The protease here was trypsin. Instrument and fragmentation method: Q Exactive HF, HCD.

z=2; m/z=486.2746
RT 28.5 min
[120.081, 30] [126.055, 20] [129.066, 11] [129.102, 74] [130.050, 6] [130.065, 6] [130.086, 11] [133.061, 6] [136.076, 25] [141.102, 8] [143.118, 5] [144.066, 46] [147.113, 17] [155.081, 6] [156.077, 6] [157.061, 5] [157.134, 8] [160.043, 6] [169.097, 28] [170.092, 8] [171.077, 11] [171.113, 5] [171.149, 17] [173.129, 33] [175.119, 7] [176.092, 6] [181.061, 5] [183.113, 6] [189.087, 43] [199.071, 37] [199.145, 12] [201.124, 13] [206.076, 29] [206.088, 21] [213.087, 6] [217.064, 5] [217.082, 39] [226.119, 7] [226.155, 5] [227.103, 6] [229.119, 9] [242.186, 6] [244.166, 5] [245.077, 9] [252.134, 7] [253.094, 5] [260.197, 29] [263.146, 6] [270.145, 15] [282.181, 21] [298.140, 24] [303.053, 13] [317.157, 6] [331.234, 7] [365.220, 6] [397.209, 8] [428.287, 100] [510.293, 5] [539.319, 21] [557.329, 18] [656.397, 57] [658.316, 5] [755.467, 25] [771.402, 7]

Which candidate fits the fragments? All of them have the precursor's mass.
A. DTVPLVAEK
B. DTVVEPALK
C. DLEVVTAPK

B; DTVVEPALK.

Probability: 99%
Fragment annotation: {"y4": 428.287, "y1-H2O": 129.102, "y6": 656.397, "a2": 189.087, "b2": 217.082, "b2-H2O": 199.071, "internal TV-CO": 173.129, "y2": 260.197, "internal PA": 169.097, "y7": 755.467, "b3-H2O": 298.140, "y5-H2O": 539.319, "internal PAL": 282.181, "y5": 557.329, "y1": 147.113, "internal VV-CO": 171.149, "internal TV": 201.124, "internal VV": 199.145, "y1-NH3": 130.086, "internal VE": 229.119, "internal PA-CO": 141.102, "b4-H2O": 397.209, "y3": 331.234, "internal TV-H2O": 183.113, "internal EP": 227.103, "y2-H2O": 242.186}